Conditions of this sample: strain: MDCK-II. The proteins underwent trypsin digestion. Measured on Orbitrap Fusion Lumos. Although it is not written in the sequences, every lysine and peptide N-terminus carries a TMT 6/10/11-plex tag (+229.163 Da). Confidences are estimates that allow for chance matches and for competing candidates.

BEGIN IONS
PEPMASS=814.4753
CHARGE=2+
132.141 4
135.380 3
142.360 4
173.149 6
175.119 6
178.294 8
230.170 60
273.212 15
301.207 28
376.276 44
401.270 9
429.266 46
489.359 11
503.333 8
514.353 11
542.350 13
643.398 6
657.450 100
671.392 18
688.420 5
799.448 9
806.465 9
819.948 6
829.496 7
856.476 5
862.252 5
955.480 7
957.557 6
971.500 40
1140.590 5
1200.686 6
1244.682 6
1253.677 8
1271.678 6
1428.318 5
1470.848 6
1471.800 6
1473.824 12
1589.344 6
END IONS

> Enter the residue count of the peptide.
It contains 11 residues.

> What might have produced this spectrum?
AQLEQGDPALK (confidence 99%)

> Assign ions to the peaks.
  376.276 y1
  489.359 y2
  657.450 y4
  829.496 y6
  957.557 y7
  301.207 b1
  429.266 b2
  542.350 b3
  671.392 b4
  799.448 b5
  856.476 b6
  971.500 b7
  273.212 a1
  401.270 a2
  514.353 a3
  643.398 a4
  230.170 tag ion

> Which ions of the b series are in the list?
b1, b2, b3, b4, b5, b6 and b7.

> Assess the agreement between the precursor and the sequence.
The calculated m/z comes out at 814.4746, for an error of +0.8 ppm.

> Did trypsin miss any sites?
It has none.